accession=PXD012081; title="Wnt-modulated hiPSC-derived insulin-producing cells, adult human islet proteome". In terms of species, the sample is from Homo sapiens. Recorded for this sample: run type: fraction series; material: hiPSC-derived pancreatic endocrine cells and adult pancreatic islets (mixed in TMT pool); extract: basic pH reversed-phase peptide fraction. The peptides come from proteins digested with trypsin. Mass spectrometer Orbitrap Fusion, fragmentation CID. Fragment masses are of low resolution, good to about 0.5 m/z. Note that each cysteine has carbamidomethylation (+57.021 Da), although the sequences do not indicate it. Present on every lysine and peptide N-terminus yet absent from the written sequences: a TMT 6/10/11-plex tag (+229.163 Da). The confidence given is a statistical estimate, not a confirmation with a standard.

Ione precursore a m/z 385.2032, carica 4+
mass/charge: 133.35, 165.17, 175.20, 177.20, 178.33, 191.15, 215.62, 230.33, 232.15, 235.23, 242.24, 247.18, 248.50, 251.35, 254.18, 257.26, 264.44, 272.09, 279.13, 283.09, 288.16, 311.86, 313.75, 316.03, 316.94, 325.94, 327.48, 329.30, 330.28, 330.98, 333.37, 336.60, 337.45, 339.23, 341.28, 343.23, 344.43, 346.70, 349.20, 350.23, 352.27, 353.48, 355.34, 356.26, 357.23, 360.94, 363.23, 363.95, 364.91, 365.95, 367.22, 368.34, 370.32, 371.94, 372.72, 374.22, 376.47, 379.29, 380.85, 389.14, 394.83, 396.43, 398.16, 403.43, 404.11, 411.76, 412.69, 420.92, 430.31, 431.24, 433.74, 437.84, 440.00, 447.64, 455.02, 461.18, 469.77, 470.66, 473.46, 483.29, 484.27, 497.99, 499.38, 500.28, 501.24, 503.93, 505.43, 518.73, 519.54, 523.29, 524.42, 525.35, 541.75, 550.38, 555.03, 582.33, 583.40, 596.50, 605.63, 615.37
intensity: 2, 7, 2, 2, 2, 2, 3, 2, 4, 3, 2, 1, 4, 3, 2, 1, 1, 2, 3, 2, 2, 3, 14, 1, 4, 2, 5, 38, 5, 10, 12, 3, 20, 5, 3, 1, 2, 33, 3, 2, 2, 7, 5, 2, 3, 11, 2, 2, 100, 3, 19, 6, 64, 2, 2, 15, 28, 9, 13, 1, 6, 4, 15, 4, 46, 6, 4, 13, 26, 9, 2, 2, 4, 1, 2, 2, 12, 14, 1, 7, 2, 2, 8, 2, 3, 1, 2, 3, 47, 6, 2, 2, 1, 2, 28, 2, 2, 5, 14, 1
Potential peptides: {"HGVHM(ox)MVATPGR": 0.80, "HGVHMM(ox)VATPGR": 0.15}
From protein: Probable ATP-dependent RNA helicase DDX41 (DDX41, Q9UJV9) | Species: Homo sapiens | Neutral mass: 1536.784 Da
Fragment ions for the first candidate: {"175.20": "y1", "232.15": "y2", "313.75": "b6(3+)", "329.30": "y3", "330.98": "b4(2+)", "346.70": "b7(3+)", "367.22": "b1", "368.34": "b1 M+1", "370.32": "b8(3+)", "380.85": "prec-H2O(4+)", "404.11": "b9(3+) or b5(2+)", "430.31": "y4", "431.24": "y4 M+1", "469.77": "b6(2+)", "501.24": "y5", "519.54": "b7(2+)", "523.29": "b3", "524.42": "b3 M+1", "555.03": "b8(2+)", "605.63": "b9(2+)"}